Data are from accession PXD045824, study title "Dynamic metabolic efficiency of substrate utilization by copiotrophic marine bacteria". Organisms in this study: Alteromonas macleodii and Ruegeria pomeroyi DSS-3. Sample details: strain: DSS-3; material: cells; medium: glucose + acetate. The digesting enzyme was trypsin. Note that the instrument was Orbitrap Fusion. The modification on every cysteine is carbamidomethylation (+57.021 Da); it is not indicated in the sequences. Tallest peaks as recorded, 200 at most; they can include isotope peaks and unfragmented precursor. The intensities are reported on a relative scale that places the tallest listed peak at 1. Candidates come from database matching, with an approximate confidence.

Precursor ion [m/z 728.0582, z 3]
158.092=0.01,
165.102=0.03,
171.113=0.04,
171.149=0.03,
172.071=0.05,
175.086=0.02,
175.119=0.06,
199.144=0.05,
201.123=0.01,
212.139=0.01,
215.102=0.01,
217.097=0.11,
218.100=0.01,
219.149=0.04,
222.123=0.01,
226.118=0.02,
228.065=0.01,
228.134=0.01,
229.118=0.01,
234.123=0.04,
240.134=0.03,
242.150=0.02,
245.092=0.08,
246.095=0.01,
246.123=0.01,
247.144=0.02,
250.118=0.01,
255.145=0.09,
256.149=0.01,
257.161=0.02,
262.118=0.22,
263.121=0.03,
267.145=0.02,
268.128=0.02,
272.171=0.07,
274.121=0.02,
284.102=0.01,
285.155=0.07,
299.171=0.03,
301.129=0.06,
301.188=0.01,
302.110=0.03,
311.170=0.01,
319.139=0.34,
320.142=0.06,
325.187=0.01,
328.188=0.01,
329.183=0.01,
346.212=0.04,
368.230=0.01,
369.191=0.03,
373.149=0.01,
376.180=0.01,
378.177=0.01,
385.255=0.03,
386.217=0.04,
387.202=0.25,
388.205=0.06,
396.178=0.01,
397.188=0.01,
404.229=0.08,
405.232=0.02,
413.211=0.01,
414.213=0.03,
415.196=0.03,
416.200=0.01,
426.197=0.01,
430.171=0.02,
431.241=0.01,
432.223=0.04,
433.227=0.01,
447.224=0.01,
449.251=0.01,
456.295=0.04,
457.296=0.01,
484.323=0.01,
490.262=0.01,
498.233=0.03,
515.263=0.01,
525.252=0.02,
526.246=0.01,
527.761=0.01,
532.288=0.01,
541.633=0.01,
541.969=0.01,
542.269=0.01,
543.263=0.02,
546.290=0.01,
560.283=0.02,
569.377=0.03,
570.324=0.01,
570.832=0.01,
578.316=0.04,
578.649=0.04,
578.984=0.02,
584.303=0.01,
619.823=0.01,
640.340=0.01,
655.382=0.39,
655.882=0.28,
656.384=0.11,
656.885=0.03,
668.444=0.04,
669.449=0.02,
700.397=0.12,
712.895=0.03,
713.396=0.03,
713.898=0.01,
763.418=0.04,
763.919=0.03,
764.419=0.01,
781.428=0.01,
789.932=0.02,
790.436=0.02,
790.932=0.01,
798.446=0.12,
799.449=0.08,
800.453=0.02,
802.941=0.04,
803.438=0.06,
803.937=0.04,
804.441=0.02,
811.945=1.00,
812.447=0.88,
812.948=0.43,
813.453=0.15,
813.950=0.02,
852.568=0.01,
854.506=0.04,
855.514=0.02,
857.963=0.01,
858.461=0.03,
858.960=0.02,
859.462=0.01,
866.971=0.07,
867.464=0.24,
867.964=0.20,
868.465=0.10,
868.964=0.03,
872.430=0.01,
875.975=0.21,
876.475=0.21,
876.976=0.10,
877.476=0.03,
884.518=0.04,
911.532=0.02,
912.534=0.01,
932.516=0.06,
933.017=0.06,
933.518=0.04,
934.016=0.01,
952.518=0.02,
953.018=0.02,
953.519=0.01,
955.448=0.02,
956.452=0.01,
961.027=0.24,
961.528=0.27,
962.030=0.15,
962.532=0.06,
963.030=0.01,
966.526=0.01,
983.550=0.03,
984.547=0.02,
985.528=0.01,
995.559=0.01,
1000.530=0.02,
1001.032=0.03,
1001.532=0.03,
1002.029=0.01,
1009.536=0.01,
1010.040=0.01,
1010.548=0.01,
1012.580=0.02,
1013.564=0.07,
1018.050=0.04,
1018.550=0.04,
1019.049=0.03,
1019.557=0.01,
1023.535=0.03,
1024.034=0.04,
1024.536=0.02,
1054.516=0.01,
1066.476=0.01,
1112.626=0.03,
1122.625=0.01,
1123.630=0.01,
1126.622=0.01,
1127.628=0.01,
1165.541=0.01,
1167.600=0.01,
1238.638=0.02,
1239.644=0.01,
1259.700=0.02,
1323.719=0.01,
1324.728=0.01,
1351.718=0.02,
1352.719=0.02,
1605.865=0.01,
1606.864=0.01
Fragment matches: y1 +R (175.119) | y2 +P (272.171) | y3 +L (385.255) | y4 +A (456.295) | y5 +L (569.377) | y6 +V (668.444) | y8 +GE (854.506) | y9 +E (983.550) | y10++ +R (570.324) | y12++ +GL (655.382) | y13++ +D (712.895) | y14++ +T (763.418) | y15++ +P (811.945) | y16++ +Q (875.975) | y17++ +L (932.516) | y18++ +G (961.027) | y19++ +N (1018.050) | b2 +FN (262.118) | b3 +G (319.139) | b4 +L (432.223) | b5 +Q (560.283) | y1-NH3 (158.092) | y2-NH3 (255.145) | y3-NH3 (368.230) | y9-NH3 (966.526) | y10-NH3 (1122.625) | y15-NH3 (1605.865) | y15-H2O++ (802.941) | y15-NH3++ (803.438) | y16-H2O++ (866.971) | y16-NH3++ (867.464) | y18-NH3++ (952.518) | y19-NH3++ (1009.536) | b2-NH3 (245.092) | b3-H2O (301.129) | b3-NH3 (302.110) | b4-H2O (414.213) | b4-NH3 (415.196) | b5-H2O (542.269) | a2 (234.123) | a4 (404.229) | a5 (532.288) | int. GL (171.113) | int. NG (172.071) | int. EV-CO (201.123) | int. QP (226.118) | int. EV (229.118) | int. LQ (242.150) | int. NGL (285.155) | int. GLQ (299.171) | int. NGLQ (413.211) | int. PTDGLR (640.340) | b2-NH3 isotope (246.095) | y2-NH3 isotope (256.149) | b2 isotope (263.121) | b3 isotope (320.142) | a4 isotope (405.232) | b4-NH3 isotope (416.200) | b4 isotope (433.227) | y4 isotope (457.296) | y12++ isotope (655.882) | y12++ 2nd isotope (656.384) | y12++ 3rd isotope (656.885) | y6 isotope (669.449) | y13++ isotope (713.396) | y13++ 2nd isotope (713.898) | y14++ isotope (763.919) | y14++ 2nd isotope (764.419) | y15-NH3++ isotope (803.937) | y15-NH3++ 2nd isotope (804.441) | y15++ isotope (812.447) | y15++ 2nd isotope (812.948) | y15++ 3rd isotope (813.453) | y8 isotope (855.514) | y16-NH3++ isotope (867.964) | y16-NH3++ 2nd isotope (868.465) | y16-NH3++ 3rd isotope (868.964) | y16++ isotope (876.475) | y16++ 2nd isotope (876.976) | y16++ 3rd isotope (877.476) | y17++ isotope (933.017) | y17++ 2nd isotope (933.518) | y17++ 3rd isotope (934.016) | y18-NH3++ isotope (953.018) | y18-NH3++ 2nd isotope (953.519) | y18++ isotope (961.528) | y18++ 2nd isotope (962.030) | y18++ 3rd isotope (962.532) | y9 isotope (984.547) | y19-NH3++ isotope (1010.040) | y19-NH3++ 2nd isotope (1010.548) | y19++ isotope (1018.550) | y19++ 2nd isotope (1019.049) | y19++ 3rd isotope (1019.557) | y10-NH3 isotope (1123.630) | y15-NH3 isotope (1606.864)
Best candidate: FNGLQPTDGLREGEVLALPR
Est. probability: 0.99
Calculated monoisotopic mass: 2181.1542 Da; Precursor mass error: -0.7 ppm; Matched intensity: 76%; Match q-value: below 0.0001; From protein: LysM domain/M23/M37 peptidase (SPO2686, Q5LQ10); Protein positions: 95-114; Taxon: Ruegeria pomeroyi; Neutral mass: 2181.153 Da; Order taken from the database: G9-L10, G13-E14